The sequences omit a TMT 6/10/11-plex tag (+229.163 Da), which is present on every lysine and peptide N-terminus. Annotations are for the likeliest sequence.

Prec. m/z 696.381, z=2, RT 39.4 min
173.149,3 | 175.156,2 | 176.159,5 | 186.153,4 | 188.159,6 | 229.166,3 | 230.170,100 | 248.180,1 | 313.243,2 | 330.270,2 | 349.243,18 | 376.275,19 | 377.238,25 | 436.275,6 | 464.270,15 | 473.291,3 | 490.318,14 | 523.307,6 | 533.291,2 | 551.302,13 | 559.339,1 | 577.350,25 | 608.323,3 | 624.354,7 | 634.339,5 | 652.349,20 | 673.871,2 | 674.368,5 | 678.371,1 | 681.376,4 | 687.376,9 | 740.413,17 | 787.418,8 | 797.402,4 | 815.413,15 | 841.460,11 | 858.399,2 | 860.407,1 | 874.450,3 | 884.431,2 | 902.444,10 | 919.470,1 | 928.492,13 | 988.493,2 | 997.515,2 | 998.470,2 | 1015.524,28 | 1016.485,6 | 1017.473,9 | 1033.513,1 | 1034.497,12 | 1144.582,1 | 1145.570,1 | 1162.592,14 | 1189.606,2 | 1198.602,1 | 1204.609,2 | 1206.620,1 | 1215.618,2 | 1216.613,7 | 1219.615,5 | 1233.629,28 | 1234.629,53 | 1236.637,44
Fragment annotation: 230.170: cleaved tag | 349.243: a1+ | 376.275: y1+ | 377.238: b1+ | 436.275: a2+ | 464.270: b2+ | 473.291: y2-NH3+ | 490.318: y2+ | 523.307: a3+ | 533.291: b3-H2O+ | 551.302: b3+ | 559.339: y3-H2O+ | 577.350: y3+ | 624.354: a4+ | 634.339: b4-H2O+ | 652.349: b4+ | 687.376: precursor-H2O++ | 740.413: y4+ | 787.418: a5+ | 797.402: b5-H2O+ | 815.413: b5+ | 841.460: y5+ | 874.450: a6+ | 884.431: b6-H2O+ | 902.444: b6+ | 928.492: y6+ | 988.493: a7+ | 997.515: y7-H2O+ | 998.470: b7-H2O+ | 1015.524: y7+ | 1016.485: b7+
Shortlist: {"FSSTYSNK": "near certain"}
Formula: C57[13C]8H100N12[15N]2O19 | Calculated monoisotopic mass: 1390.7498 Da | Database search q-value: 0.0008 | Protein: GH11935p (Ostgamma, Q8SY53) | Residues: 103-110 | Precursor neutral mass: 1390.747 Da

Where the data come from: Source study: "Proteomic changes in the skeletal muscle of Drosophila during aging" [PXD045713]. The sample material stems from Drosophila melanogaster. The protein sample was treated with trypsin for digestion. Instrument: Orbitrap Fusion (fragmentation by HCD).